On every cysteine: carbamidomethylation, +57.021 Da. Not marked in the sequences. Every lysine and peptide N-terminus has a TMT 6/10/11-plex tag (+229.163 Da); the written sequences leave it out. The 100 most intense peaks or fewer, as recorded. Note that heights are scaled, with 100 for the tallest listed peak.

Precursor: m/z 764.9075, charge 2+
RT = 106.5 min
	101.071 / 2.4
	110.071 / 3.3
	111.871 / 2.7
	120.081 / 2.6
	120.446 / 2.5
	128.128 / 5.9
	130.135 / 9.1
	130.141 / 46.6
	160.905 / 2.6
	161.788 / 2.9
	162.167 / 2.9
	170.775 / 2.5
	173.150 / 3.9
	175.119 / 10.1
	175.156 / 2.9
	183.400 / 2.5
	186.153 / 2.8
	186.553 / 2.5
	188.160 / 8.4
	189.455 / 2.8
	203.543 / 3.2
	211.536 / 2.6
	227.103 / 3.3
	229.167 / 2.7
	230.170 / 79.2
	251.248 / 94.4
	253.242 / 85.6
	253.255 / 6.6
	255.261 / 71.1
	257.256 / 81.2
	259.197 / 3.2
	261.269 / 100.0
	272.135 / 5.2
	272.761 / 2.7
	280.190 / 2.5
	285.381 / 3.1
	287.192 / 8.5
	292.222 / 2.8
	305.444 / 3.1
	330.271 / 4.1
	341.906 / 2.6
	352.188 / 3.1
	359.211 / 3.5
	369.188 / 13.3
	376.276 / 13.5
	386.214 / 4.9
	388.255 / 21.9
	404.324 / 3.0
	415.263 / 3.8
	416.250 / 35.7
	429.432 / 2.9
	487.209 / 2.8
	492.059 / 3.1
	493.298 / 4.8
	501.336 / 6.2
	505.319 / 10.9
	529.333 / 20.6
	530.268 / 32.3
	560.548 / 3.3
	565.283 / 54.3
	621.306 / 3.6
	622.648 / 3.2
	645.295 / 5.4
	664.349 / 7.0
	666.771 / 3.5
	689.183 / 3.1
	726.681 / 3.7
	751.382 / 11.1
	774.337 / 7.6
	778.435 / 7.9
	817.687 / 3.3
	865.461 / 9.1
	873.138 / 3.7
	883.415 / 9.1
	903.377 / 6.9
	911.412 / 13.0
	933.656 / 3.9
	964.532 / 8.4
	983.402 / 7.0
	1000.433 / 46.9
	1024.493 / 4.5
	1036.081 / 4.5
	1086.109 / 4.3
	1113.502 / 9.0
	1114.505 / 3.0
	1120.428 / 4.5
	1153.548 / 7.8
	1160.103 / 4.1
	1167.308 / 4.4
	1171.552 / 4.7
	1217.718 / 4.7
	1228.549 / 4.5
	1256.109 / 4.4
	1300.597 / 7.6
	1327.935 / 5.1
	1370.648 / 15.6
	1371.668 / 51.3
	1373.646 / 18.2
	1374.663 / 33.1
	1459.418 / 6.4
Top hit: GYDVSCIEK - 0.90
Mods: only the fixed ones; Elemental formula: C61[13C]8H111N13[15N]2O21S; Theoretical neutral mass: 1527.8009 Da; Explained intensity: 24%; Cleavages seen: 7 of 8; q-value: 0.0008; Protein match: Tripeptidyl-peptidase 2 (MGAL_10B047648, A0A8B6H8W7); Protein positions: 620-628; Organism: Mytilus galloprovincialis; Observed mass: 1527.800 Da
What each peak is: tag reporter 128.128; tag reporter 130.135; tag reporter 130.141; intact tag 230.170; a(1) 259.197; b(1) 287.192; y(1) 376.276; y(2) 505.319; b(3) 565.283; b(4) 664.349; b(5) 751.382; y(4) 778.435; y(5) 865.461; a(6) 883.415; b(6) 911.412; y(6) 964.532; b(7) 1024.493; b(8) 1153.548

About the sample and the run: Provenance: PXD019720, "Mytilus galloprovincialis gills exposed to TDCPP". Organism of origin: Mytilus galloprovincialis. Recorded for this sample: run type: fraction series; material: gills; mixed conditions: control, solvent control (acetone) and TDCPP 10 µg/L at 7 and 28 days; extract: high pH reversed-phase peptide fraction; fraction: fraction 3. Proteins were digested with trypsin. Recorded on LTQ Orbitrap Elite.